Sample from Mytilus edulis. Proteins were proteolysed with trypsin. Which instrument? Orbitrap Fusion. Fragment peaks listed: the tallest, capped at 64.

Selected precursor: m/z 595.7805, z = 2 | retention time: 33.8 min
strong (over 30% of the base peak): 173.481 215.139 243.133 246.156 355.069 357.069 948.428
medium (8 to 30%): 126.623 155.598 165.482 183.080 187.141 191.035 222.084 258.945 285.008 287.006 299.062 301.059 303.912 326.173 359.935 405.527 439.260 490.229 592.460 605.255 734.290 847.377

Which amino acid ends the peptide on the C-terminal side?
That is arginine (R).

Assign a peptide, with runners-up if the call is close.
1. IETLEDEN(deam)AR (99%)

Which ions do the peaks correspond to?
- a2, 215.139
- b2, 243.133
- y2, 246.156
- b3-H2O, 326.173
- b4-H2O, 439.260
- y4, 490.229
- y5, 605.255
- y6, 734.290
- y7, 847.377
- y8, 948.428

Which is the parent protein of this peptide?
Uncharacterized protein (MEDL_49925, A0A8S3TVE5), residues 205 to 214; number of other genes with the same peptide: 2.

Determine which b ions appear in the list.
b2.